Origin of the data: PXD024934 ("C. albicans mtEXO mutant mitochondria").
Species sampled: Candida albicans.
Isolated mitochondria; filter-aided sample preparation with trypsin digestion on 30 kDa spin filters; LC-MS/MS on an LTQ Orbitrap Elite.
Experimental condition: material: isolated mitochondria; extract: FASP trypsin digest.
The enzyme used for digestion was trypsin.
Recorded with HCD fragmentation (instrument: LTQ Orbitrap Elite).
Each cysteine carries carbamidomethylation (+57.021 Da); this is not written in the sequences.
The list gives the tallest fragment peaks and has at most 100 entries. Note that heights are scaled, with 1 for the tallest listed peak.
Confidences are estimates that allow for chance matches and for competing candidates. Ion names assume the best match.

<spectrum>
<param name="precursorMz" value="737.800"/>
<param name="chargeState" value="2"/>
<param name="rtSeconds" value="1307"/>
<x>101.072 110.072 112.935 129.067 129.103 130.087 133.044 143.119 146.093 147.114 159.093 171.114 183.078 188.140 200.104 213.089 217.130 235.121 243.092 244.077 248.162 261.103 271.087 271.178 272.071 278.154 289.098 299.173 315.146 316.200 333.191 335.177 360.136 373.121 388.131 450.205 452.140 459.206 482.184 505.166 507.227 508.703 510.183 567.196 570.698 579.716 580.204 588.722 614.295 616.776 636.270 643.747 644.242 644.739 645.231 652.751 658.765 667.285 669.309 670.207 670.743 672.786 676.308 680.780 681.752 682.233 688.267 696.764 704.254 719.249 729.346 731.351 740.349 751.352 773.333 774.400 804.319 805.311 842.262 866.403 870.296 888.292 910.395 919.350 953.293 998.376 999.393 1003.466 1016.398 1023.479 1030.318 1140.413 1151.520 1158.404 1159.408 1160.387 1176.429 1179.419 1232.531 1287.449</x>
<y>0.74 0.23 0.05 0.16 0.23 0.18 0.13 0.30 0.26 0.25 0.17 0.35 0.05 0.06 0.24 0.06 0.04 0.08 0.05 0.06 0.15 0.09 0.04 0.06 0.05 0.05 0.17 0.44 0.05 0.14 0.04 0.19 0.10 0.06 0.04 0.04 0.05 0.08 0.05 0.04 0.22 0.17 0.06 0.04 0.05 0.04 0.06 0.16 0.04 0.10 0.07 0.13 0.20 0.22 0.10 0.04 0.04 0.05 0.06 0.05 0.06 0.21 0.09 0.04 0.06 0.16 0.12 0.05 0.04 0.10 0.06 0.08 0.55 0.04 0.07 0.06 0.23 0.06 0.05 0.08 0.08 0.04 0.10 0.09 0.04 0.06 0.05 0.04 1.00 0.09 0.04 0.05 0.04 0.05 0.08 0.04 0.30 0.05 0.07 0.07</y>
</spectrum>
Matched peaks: 101.072 = imm Q, 110.072 = imm H, 129.103 = y1-H2O, 130.087 = y1-NH3, 133.044 = imm C(cam), 143.119 = a2, 147.114 = y1, 171.114 = b2, 200.104 = int. AQ, 213.089 = int. PD, 261.103 = int. QC-CO, 271.178 = a3, 278.154 = y2, 289.098 = int. QC, 299.173 = b3, 335.177 = y3, 360.136 = int. AQC, 373.121 = int. CPD, 450.205 = y4, 459.206 = b4, 507.227 = y5, 508.703 = y9++, 510.183 = int. PDCH, 579.716 = y10-H2O++, 580.204 = y10-NH3++, 588.722 = y10++, 643.747 = y11-H2O++, 644.242 = y11-NH3++, 644.739 = y11-NH3++ isotope, 652.751 = y11++, 682.233 = int. PDCHGN(+0.98), 688.267 = y12++, 804.319 = y7, 919.350 = y8, 1016.398 = y9, 1159.408 = y10-NH3, 1176.429 = y10
Best hit: VAQCPDCHGN(+0.98)GMK
How sure: near certain, 99%
Modifications: deamidation on N10 | Molecular formula: C57H91N19O21S3 | Monoisotopic mass: 1473.5799 Da | Intensity explained: 60% | Backbone bonds with an ion: 11 of 12 | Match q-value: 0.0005 | Protein: Type I HSP40 co-chaperone (YDJ1, A0A1D8PSQ3) | Location: 151-163